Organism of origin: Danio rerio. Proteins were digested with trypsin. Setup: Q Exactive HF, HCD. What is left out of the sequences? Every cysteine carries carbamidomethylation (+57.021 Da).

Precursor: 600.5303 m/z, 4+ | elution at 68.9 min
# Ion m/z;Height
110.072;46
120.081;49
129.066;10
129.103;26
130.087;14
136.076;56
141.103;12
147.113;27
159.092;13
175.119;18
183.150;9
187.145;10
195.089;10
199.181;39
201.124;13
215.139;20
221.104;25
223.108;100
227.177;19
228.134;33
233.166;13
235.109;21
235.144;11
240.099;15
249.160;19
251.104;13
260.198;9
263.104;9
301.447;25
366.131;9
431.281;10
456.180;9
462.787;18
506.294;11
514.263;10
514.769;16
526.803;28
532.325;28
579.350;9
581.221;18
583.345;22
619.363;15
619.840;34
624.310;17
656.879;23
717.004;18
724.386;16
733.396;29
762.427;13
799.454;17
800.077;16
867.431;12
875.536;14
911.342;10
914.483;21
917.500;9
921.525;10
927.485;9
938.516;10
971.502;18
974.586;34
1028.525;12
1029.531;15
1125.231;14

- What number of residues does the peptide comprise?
  20 residues long.

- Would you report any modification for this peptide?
  Nope.

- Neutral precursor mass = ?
  From (m/z − 1.00728) × 4 we get 2398.092 Da.

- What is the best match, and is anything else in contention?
  SYDYHGHWDPITGHNSPLFR (firm, 99%)

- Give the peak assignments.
  110.072  imm H
120.081  imm F
136.076  imm Y
159.092  imm W
175.119  y(1)
187.145  int IT-CO
195.089  int HG
215.139  int IT
223.108  a(2)
251.104  b(2)
366.131  b(3)
514.769  y(9)^2+
532.325  y(4)
581.221  b(9)^2+
619.363  y(5)
619.840  y(11)^2+
624.310  y(16)^3+
717.004  y(18)^3+
733.396  y(6)
867.431  y(15)^2+
927.485  y(8)
1028.525  y(9)
1029.531  y(9) M+1

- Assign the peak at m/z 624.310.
  At m/z 624.310 the ion is y(16)^3+, which denotes the last 16 residues (HGHWDPITGHNSPLFR), charge 3+.

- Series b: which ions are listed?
  b2, b3 and b9.

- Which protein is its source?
  chitinase (chia.1, Q7ZVF1), residues 212 to 231.